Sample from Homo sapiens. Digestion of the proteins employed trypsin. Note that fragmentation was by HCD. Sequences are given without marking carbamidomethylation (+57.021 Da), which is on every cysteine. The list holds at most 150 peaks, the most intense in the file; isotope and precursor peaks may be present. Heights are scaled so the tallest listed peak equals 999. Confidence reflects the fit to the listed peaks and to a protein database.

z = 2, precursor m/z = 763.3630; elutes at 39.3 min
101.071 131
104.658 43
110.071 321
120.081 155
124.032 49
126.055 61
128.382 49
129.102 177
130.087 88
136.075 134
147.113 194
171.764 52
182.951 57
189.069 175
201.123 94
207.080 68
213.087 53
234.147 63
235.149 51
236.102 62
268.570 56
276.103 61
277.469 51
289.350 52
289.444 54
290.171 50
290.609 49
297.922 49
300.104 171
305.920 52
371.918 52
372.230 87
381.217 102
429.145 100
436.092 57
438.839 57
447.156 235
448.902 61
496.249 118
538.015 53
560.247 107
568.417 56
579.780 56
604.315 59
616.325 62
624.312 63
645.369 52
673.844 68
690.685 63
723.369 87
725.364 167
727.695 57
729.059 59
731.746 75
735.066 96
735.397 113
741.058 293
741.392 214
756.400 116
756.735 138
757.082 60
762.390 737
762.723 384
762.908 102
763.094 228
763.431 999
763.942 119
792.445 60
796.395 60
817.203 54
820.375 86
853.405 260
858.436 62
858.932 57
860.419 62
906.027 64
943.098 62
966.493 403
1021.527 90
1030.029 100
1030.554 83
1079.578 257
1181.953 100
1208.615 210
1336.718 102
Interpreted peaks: 147.113 is y1 +K | 234.147 is y2 +S | 381.217 is y3 +F | 496.249 is y4 +D | 624.312 is y5 +Q | 853.405 is y7 +QT | 966.493 is y8 +L | 1079.578 is y9 +L | 1208.615 is y10 +E | 447.156 is b3 +(+42.01)-M(+15.99)QE | 560.247 is b4 +L | 129.102 is y1-H2O | 130.087 is y1-NH3 | 300.104 is b2-H2O | 429.145 is b3-H2O | 101.071 is imm(Q) | 120.081 is imm(F)
Call: (+42.01)-M(+15.99)QELLQTQDFSK
Est. probability: 99%
Mods: acetylation on the N-terminus and oxidation on M1; Elemental formula: C65H104N16O24S; Calculated monoisotopic mass: 1524.7130 Da; Backbone bonds with an ion: 9 of 11; Taxon: Homo sapiens; Precursor neutral mass: 1524.711 Da; Order not fixed by the main ion series: M1-Q2, Q6-T7